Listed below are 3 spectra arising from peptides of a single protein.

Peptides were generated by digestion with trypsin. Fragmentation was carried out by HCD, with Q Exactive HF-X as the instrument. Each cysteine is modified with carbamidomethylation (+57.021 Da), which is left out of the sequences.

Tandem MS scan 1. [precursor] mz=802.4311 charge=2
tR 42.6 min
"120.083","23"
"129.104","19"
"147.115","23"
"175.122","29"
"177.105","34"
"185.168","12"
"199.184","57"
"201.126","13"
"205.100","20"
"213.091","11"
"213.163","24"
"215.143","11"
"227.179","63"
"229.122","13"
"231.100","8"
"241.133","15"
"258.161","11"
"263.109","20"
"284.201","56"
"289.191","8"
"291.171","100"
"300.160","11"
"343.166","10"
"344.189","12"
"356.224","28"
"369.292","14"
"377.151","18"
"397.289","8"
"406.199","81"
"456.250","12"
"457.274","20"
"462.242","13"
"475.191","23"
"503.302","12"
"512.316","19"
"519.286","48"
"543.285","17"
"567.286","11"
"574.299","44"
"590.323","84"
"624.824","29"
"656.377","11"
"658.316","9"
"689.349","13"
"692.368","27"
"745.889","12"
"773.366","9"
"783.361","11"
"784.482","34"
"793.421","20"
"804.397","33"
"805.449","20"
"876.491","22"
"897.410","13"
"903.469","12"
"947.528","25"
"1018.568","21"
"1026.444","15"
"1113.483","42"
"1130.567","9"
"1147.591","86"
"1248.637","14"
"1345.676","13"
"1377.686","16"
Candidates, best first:
  ILETPFVGEDKNNK [0.99]
Marked peaks:
- F immonium, 120.083
- y1-H2O, 129.104
- y1, 147.115
- a2, 199.184
- b2, 227.179
- internal LET, 344.189
- b3, 356.224
- b4, 457.274
- y4, 503.302
- y10²⁺, 574.299
- y11²⁺, 624.824
- y12²⁺, 689.349
- y13²⁺, 745.889
- prec-H2O²⁺, 793.421
- y7, 804.397
- y8, 903.469
- y10-NH3, 1130.567
- y10, 1147.591
- y11, 1248.637
- y12, 1377.686
Another precursor seems to contribute: ITDEQAAALGSSLNSK (2+), giving b2 215.143, b6 658.316, y7 692.368, y8 805.449, y9 876.491, y10 947.528, y11 1018.568

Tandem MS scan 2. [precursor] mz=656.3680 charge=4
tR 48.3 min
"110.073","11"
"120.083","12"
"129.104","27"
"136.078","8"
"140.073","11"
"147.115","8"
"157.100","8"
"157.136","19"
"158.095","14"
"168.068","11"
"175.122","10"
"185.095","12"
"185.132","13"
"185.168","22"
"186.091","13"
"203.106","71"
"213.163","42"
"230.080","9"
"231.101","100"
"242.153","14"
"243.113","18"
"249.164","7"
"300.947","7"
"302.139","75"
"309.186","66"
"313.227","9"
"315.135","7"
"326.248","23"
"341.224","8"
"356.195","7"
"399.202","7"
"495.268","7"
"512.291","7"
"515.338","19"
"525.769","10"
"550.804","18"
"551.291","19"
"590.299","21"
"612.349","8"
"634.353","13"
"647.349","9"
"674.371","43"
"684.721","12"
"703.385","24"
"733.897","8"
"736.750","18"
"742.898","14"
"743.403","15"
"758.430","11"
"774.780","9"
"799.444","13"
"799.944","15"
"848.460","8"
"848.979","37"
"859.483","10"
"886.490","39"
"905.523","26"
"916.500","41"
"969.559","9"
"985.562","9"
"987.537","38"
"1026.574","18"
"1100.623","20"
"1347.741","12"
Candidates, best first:
  TEALGVNQIVLHPGAHVGAGADVGIAR [0.99]
Marked peaks:
- H immonium, 110.073
- internal GV-CO, 129.104
- internal GV, 157.100
- internal AL-CO, 157.136
- y1-NH3, 158.095
- y1, 175.122
- internal AL, 185.132
- internal GAG, 186.091
- a2, 203.106
- b2, 231.101
- internal QI, 242.153
- internal NQ, 243.113
- b3, 302.139
- internal AGAD, 315.135
- internal QIV, 341.224
- internal GVNQ, 399.202
- y5, 515.338
- y15²⁺, 674.371
- y21³⁺, 684.721
- b22³⁺, 703.385
- y16-H2O²⁺, 733.897
- y23³⁺, 736.750
- y16²⁺, 742.898
- y16²⁺ 13C, 743.403
- y8, 758.430
- y17²⁺, 799.444
- y17²⁺ 13C, 799.944
- y18²⁺, 848.979
- y10, 886.490
- y19²⁺, 905.523
- y20²⁺, 969.559
- y11, 985.562
- y21²⁺, 1026.574
- y15, 1347.741
Another precursor seems to contribute: VLLAGGVIGQETR (2+), giving b2 213.163, b3 326.248, y5 590.299, y8 859.483, y9 916.500, y10 987.537, y11 1100.623

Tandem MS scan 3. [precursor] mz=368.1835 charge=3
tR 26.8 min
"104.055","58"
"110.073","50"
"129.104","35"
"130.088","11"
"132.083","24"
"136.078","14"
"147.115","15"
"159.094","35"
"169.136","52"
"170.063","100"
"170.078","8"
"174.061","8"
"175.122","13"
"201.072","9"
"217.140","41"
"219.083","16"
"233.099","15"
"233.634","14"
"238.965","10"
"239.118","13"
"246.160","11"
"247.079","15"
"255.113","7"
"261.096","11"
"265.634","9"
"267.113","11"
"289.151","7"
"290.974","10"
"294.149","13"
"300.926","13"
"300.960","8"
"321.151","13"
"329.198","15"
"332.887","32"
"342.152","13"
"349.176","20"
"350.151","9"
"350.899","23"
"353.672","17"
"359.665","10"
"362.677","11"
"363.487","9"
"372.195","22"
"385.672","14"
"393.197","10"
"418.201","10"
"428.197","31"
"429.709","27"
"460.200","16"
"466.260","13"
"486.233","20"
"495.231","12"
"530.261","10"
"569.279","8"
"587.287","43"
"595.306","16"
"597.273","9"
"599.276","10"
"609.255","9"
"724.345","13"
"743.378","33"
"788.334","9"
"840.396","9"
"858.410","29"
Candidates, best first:
  IMDGVTHSDK [0.99]
Marked peaks:
- M immonium, 104.055
- H immonium, 110.073
- y1-H2O, 129.104
- y1-NH3, 130.088
- y1, 147.115
- a2, 217.140
- y5²⁺, 294.149
- b3-H2O, 342.152
- y3, 349.176
- y7²⁺, 372.195
- y8²⁺, 429.709
- y4, 486.233
- y9²⁺, 495.231
- y5-H2O, 569.279
- y5, 587.287
- y7, 743.378
- y8-H2O, 840.396
- y8, 858.410

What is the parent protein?
Probable endonuclease 4 (nfo, A0A1D2KD27, Brochothrix thermosphacta).

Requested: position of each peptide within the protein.
TEALGVNQIVLHPGAHVGAGADVGIAR (99-125), IMDGVTHSDK (164-173), ILETPFVGEDKNNK (257-270).

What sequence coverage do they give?
They account for 51 of the protein's 297 residues (17%).